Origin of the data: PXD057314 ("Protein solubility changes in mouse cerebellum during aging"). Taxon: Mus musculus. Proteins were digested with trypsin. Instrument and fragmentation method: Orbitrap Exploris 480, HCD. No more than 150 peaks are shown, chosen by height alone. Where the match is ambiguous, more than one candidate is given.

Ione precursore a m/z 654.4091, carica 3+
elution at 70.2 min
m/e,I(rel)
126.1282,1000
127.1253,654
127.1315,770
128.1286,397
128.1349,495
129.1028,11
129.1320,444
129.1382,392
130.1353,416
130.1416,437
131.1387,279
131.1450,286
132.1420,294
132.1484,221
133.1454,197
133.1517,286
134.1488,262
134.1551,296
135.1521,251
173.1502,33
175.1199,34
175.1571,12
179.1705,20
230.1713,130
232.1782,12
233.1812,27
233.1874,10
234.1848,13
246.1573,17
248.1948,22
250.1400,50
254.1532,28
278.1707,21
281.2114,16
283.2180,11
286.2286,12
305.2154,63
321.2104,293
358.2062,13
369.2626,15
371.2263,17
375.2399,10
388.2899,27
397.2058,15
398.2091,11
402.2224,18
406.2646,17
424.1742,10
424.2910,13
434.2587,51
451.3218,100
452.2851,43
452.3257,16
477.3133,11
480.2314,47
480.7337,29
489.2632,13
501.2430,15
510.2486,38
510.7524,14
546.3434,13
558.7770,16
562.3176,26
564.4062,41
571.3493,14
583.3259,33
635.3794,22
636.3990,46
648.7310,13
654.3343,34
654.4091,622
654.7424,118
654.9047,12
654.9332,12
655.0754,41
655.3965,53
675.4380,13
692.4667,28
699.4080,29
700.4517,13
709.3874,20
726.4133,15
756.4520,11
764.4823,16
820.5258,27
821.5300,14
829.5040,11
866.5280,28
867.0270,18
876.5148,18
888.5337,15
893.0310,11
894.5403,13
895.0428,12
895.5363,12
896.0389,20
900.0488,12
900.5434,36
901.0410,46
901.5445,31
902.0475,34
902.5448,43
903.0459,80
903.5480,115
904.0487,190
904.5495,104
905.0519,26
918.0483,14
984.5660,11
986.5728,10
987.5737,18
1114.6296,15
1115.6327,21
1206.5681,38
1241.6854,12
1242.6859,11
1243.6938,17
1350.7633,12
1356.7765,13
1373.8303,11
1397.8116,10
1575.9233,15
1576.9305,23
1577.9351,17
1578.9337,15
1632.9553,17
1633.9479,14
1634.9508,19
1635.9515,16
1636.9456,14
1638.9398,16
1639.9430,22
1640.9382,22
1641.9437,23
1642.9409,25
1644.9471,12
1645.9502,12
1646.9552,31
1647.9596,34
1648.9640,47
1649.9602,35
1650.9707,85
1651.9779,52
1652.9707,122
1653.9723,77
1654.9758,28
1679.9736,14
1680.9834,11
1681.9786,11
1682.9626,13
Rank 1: [TMTpro]-EQFK[TMTpro]QQLK[TMTpro]
Match confidence: 90%
Mods: a TMTpro tag on the N-terminus, a TMTpro tag on K4 and a TMTpro tag on K8
Calculated monoisotopic mass: 1960.1927 Da
Precursor mass error: +6.5 ppm
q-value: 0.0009
From protein: U4/U6 small nuclear ribonucleoprotein Prp3 (Prpf3, Q922U1)
Taxon: Mus musculus
Residues the ladder does not order: none
Fragment ions: 126.1282 reporter, 127.1253 reporter, 127.1315 reporter, 128.1286 reporter, 128.1349 reporter, 129.1320 reporter, 129.1382 reporter, 130.1353 reporter, 130.1416 reporter, 131.1387 reporter, 131.1450 reporter, 132.1420 reporter, 132.1484 reporter, 133.1454 reporter, 133.1517 reporter, 134.1488 reporter, 134.1551 reporter, 135.1521 reporter, 305.2154 tag ion, 406.2646 a1, 434.2587 b1, 451.3218 y1, 452.3257 y1 isotope, 562.3176 b2, 564.4062 y2, 571.3493 b4++, 635.3794 b5++, 648.7310 prec-NH3+++, 654.4091 prec+++, 654.7424 prec+++ isotope, 655.0754 prec+++ 2nd isotope, 675.4380 y3-NH3, 692.4667 y3, 699.4080 b6++, 700.4517 y6++, 709.3874 b3, 764.4823 y7++, 820.5258 y4, 821.5300 y4 isotope, 1397.8116 b6